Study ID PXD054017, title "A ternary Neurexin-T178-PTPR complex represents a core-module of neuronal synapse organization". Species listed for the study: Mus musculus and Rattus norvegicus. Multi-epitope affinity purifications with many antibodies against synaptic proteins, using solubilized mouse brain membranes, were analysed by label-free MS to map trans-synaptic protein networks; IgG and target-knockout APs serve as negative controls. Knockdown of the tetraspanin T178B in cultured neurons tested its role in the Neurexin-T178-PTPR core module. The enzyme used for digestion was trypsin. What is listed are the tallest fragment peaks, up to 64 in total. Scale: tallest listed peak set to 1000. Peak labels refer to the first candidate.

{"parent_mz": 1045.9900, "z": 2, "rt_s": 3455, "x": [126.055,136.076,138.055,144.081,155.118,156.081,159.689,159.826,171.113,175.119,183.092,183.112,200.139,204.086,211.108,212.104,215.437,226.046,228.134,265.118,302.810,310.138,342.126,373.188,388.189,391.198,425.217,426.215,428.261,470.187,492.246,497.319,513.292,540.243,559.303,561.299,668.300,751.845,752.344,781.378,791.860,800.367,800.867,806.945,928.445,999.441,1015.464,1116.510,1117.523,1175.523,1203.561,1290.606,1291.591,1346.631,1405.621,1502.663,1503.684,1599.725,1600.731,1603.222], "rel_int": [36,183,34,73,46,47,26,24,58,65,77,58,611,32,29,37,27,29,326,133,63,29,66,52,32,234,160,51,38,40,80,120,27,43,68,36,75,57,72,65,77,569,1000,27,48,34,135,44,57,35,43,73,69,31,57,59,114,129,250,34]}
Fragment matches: 175.119 y1, 425.217 y3, 540.243 y4, 668.300 y5, 781.378 y6, 928.445 y7, 1203.561 y10, 1290.606 y11, 1405.621 y12, 1502.663 y13, 751.845 y13++, 1599.725 y14, 800.367 y14++, 228.134 b2, 391.198 b3, 492.246 b4, 791.860 y14-NH3++, 211.108 b2-NH3, 373.188 b3-H2O, 200.139 a2, 265.118 internal-YT, 310.138 internal-PPD, 136.076 immonium Y, 752.344 y13++ 13C, 800.867 y14++ 13C
Peptide: NIYTPPDSSTSFIQDYSR
Probability correct: 0.99
Next best: none found
Matched intensity: 68%